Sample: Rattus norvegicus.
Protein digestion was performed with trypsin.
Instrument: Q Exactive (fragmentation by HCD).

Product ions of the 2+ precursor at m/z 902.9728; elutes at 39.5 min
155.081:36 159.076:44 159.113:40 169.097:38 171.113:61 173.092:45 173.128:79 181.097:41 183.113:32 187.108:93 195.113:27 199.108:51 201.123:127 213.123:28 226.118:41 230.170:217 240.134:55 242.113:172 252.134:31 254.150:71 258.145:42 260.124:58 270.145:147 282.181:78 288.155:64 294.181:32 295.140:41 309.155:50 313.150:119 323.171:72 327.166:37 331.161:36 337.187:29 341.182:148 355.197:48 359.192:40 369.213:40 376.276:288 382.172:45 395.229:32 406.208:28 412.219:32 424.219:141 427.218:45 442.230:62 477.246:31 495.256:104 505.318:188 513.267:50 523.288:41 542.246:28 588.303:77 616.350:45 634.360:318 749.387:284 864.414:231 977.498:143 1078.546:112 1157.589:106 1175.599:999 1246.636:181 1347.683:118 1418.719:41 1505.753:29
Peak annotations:
mz,ion
155.08,internal AT-H2O
159.08,internal SA
159.11,a2+
169.10,b2-H2O+
171.11,internal PT-CO
173.09,internal AT
173.13,internal SL-CO
181.10,internal PT-H2O
183.11,internal SL-H2O
187.11,b2+
199.11,internal PT
201.12,internal SL
230.17,intact tag
242.11,internal SAT-H2O
252.13,internal TAP-H2O
260.12,internal SAT
270.15,internal TAP
282.18,b3-H2O+
288.16,internal SLS
331.16,internal SATA
341.18,internal ATAP
359.19,internal SLSA
369.21,b4-H2O+
376.28,y1+
427.22,internal PTLD
505.32,y2+
542.25,internal PTLDD
588.30,y8++
616.35,y3-H2O+
634.36,y3+
749.39,y4+
864.41,y5+
977.50,y6+
1078.55,y7+
1157.59,y8-H2O+
1175.60,y8+
1246.64,y9+
1347.68,y10+
1418.72,y11+
1505.75,y12+
Putative IDs:
1. VSLSATAPTLDDEEK(tmt) 99%
Chemical formula: C74[13C]4H130N17[15N]O30; Calculated mass: 1803.9305 Da; Precursor mass error: +0.3 ppm; Bonds covered: 13 of 14; Species: Rattus norvegicus; Neutral mass: 1803.931 Da; Order taken from the database: V1-S2